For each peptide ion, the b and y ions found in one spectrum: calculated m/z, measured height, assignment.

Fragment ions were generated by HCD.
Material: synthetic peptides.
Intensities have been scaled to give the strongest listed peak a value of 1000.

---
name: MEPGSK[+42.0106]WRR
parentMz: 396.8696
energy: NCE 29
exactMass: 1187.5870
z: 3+
mzs: [175.119, 261.090, 387.722, 416.233, 464.759, 529.281, 831.458]
intensities: [60, 60, 30, 210, 1000, 60, 10]
ion: ["y1", "b2", "y5²⁺", "y6²⁺", "y7²⁺", "y8²⁺", "y6"]

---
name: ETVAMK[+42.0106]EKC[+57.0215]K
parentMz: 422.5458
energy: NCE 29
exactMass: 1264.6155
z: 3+
mzs: [147.113, 231.098, 307.143, 367.697, 433.217, 435.238, 468.736, 518.270, 564.281, 568.794, 734.387, 865.427, 936.464]
intensities: [70, 20, 100, 220, 500, 80, 1000, 220, 140, 20, 270, 80, 70]
ion: ["y1", "b2", "y2", "y5²⁺", "y6²⁺", "y3", "y7²⁺", "y8²⁺", "y4", "y9²⁺", "y5", "y6", "y7"]

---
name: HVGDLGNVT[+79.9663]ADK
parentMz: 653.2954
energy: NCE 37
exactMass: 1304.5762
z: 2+
mzs: [147.113, 237.135, 262.140, 294.156, 333.177, 409.183, 522.267, 579.289, 693.331, 792.400]
intensities: [290, 1000, 240, 40, 170, 160, 140, 130, 290, 90]
ion: ["y1", "b2", "y2", "b3", "y3", "b4", "b5", "b6", "b7", "b8"]

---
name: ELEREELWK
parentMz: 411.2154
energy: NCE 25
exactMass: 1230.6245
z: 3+
mzs: [147.113, 223.642, 243.134, 333.192, 430.735, 446.276, 495.256, 528.278, 551.798, 575.319, 657.320, 704.361]
intensities: [200, 40, 20, 280, 1000, 360, 860, 40, 120, 100, 40, 70]
ion: ["y1", "y3²⁺", "b2", "y2", "y6²⁺", "y3", "y7²⁺", "b4", "y8²⁺", "y4", "b5", "y5"]

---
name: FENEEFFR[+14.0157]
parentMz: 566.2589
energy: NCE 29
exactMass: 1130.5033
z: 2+
mzs: [189.135, 277.118, 336.203, 391.161, 483.271, 612.314, 741.357, 855.400, 984.442]
intensities: [180, 390, 110, 50, 240, 270, 220, 1000, 270]
ion: ["y1", "b2", "y2", "b3", "y3", "y4", "y5", "y6", "y7"]

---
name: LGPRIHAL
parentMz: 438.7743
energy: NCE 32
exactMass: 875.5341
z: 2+
mzs: [132.102, 171.113, 203.139, 337.708, 340.198, 353.722, 373.227, 382.232, 424.267, 453.282, 537.351, 674.410, 706.436, 745.447, 763.457]
intensities: [1000, 120, 230, 910, 170, 130, 250, 400, 170, 160, 150, 540, 180, 110, 480]
ion: ["y1", "b2", "y2", "b6²⁺", "y3", "y6²⁺", "b7²⁺", "y7²⁺", "b4", "y4", "b5", "b6", "y6", "b7", "y7"]

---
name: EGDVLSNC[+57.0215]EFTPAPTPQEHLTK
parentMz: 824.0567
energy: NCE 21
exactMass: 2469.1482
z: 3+
mzs: [147.113, 187.071, 248.160, 302.098, 401.167, 426.732, 514.251, 525.783, 561.301, 601.283, 609.828, 660.351, 733.886, 798.407, 852.457, 878.422, 935.444, 953.505, 978.960, 1004.399, 1035.502, 1050.558, 1085.036, 1121.595, 1142.549, 1151.467, 1171.060, 1218.648, 1252.515, 1319.695, 1420.605]
intensities: [20, 10, 10, 90, 100, 80, 110, 240, 30, 30, 360, 120, 30, 50, 70, 120, 240, 10, 1000, 20, 570, 160, 60, 20, 40, 30, 10, 100, 60, 10, 30]
ion: ["y1", "b2", "y2", "b3", "b4", "y7²⁺", "b5", "y9²⁺", "y10²⁺", "b6", "y11²⁺", "y12²⁺", "y13²⁺", "y14²⁺", "y7", "y15²⁺", "y16²⁺", "y8", "y17²⁺", "b9", "y18²⁺", "y9", "y19²⁺", "y10", "y20²⁺", "b10", "y21²⁺", "y11", "b11", "y12", "b13"]